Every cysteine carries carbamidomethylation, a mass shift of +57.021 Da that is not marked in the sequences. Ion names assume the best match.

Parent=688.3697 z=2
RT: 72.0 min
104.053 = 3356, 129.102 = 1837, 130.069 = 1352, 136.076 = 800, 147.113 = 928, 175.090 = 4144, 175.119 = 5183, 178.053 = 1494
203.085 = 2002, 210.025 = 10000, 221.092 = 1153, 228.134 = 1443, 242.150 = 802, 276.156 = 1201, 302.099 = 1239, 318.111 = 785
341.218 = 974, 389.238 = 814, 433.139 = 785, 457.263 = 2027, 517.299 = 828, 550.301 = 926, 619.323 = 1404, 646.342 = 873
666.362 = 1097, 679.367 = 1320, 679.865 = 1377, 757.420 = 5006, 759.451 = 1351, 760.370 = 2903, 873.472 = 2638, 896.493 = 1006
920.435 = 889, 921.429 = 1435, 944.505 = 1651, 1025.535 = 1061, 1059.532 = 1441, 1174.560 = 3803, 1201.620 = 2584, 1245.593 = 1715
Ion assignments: 175.119 y1 +R, 757.420 y7, 457.263 y8^2 +R, 221.092 b2 +GY, 619.323 b5 +LER, 1201.620 b11, 896.493 y8-NH3, 1025.535 y9-NH3, 679.367 parent-H2O^2, 136.076 imm Y, 679.865 parent-H2O^2+i
Interpretation: GYLERPALTAER
Reliability: good, 90%
Modified residues: none | Formula: C60H98N18O19 | Theoretical neutral mass: 1374.7256 Da | Bond coverage: 4 of 11 | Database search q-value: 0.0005 | Observed mass: 1374.725 Da | Residues whose order the peaks leave open: G1-Y2, L3-E4, P6-E11
Likely interfering peptide: MADDALNEQLEK [z=2] - 147.113 y1, 203.085 b2, 276.156 y2, 318.111 b3, 389.238 y3, 433.139 b4, 517.299 y4, 646.342 y5, 873.472 y7, 944.505 y8, 1059.532 y9, 1174.560 y10, 1245.593 y11

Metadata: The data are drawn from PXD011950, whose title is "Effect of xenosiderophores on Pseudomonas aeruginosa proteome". The material is from Pseudomonas aeruginosa PAO1. The sample: strain: PAO1; material: cell lysate; medium: iron-starvation medium. Proteolytic enzyme: trypsin. Spectra were acquired on Q Exactive.